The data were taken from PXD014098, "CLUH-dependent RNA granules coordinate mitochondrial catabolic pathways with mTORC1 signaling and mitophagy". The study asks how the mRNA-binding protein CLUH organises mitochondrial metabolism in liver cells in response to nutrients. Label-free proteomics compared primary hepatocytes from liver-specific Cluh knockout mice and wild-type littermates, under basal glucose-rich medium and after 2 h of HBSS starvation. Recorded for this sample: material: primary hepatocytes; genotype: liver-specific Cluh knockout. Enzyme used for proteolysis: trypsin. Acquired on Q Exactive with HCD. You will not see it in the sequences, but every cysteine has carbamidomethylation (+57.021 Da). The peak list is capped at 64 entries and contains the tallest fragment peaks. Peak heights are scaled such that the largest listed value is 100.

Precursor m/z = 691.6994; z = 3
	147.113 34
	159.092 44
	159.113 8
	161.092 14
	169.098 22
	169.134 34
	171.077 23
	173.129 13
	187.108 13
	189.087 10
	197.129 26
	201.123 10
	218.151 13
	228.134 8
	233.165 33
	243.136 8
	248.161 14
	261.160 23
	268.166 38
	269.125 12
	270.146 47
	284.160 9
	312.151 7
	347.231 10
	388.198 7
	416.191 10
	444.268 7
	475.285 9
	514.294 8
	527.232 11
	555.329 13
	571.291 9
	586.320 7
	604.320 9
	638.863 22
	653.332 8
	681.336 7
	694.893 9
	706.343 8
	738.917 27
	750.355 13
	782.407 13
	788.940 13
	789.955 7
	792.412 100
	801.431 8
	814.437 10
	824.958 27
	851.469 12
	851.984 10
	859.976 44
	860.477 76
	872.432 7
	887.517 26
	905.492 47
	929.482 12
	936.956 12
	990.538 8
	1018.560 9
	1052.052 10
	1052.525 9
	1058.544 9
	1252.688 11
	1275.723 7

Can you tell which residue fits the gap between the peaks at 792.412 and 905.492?
The spacing of 113.080 matches leucine or isoleucine (L/I), whose residue mass is 113.084.

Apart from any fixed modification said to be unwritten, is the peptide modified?
No, nothing to report.

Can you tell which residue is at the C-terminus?
Lysine, K.

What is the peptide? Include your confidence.
TSVPVSSYFSLLTSEQVTK
Confidence: 0.99

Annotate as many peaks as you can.
y1	147.11
a2	161.09
b2-H2O	171.08
b2	189.09
y2	248.16
b3-H2O	270.15
internal SVP	284.16
y3	347.23
y7-NH3^2	388.20
y4	475.29
y5-H2O	586.32
y5	604.32
y7	792.41
y8	905.49
y9	1018.56
y11	1252.69